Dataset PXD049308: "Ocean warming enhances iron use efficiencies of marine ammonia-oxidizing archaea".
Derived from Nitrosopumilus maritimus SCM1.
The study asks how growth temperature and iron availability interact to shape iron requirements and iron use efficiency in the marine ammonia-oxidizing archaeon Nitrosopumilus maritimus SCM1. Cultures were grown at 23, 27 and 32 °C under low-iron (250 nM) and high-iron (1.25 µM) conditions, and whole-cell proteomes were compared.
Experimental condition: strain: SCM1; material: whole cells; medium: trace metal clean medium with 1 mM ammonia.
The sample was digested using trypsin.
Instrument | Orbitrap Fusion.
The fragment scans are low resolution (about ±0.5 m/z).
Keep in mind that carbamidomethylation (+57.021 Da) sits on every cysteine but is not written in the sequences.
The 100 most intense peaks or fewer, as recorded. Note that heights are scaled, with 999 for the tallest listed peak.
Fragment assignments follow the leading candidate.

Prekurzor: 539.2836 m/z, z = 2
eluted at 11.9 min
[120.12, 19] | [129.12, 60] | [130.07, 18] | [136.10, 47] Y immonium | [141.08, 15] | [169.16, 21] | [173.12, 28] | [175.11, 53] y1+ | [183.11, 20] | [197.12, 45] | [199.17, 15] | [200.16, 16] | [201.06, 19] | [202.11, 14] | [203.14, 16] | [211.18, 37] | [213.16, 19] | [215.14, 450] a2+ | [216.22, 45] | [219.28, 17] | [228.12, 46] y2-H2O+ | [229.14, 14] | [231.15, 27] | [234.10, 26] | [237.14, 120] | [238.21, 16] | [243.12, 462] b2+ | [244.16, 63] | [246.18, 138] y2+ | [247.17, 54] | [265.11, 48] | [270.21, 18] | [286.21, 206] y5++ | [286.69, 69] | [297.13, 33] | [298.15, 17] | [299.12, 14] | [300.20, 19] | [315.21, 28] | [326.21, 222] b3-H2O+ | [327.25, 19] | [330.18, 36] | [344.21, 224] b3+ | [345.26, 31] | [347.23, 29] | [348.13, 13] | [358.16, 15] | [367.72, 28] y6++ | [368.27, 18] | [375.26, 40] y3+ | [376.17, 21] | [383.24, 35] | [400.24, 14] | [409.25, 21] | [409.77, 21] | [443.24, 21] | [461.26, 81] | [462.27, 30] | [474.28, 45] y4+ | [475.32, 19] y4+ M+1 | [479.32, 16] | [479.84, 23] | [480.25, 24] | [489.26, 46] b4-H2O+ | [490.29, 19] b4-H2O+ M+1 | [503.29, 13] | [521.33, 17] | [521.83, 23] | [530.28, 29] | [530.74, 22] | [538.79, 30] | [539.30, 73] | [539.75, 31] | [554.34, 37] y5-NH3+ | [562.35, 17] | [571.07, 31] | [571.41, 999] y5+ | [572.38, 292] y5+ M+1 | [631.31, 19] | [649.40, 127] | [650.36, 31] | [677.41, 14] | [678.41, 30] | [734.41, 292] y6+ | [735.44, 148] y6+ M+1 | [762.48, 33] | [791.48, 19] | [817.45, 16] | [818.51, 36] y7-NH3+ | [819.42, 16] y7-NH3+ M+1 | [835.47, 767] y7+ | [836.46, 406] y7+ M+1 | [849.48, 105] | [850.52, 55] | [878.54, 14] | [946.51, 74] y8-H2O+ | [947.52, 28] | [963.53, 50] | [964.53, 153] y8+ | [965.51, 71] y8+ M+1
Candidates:
#1 LETYPVEAR (prob. 0.99)
PTMs: none
Calculated mass: 1076.5502 Da
Mass error: +2.2 ppm
Bond coverage: 8 of 8
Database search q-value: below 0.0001
Protein: Rieske (2Fe-2S) domain protein (Nmar_0965, A9A2F0)
Position in protein: 84-92
Protein's organism: Nitrosopumilus maritimus
Measured neutral mass: 1076.553 Da
Order taken from the database: none